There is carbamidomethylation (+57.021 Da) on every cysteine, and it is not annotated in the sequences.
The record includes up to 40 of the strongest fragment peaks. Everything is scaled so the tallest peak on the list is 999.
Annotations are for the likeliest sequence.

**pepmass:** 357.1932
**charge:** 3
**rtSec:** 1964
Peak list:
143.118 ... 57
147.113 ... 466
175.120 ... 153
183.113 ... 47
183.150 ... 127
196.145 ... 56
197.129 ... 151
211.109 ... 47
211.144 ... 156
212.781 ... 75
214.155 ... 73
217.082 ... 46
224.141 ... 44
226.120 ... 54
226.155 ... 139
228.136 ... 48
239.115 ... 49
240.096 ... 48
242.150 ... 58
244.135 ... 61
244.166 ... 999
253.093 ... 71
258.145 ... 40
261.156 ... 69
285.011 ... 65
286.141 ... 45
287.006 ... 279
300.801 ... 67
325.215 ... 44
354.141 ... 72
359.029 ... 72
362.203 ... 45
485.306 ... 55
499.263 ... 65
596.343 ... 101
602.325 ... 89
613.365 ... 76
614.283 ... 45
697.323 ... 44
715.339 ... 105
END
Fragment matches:
y1	147.113
a2	214.155
b2-H2O	224.141
b2	242.150
y2	261.156
int(TDH)	354.141
y3	362.203
y4	499.263
y5	614.283
y6-H2O	697.323
y6	715.339
Candidate peptides:
1) IQLTDHTNK [confident]
Precursor error: +1.3 ppm
Explained intensity: 25%
Bonds covered: 7 of 8
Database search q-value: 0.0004
Species: Rattus norvegicus
Neutral mass: 1068.558 Da
Order not fixed by the main ion series: I1-Q2

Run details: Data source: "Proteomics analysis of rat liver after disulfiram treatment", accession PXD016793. The sample was obtained from Rattus norvegicus. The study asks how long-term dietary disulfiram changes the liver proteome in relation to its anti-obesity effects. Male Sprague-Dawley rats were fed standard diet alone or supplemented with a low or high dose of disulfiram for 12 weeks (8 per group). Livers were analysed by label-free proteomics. Sample conditions: strain: Sprague-Dawley; material: liver; treatment: none (standard diet alone); dose: 0 mg/kg body weight; medium: standard diet; time: 12 weeks. Proteolysis: trypsin. The peptide ions were fragmented by HCD; the mass spectrometer was Q Exactive.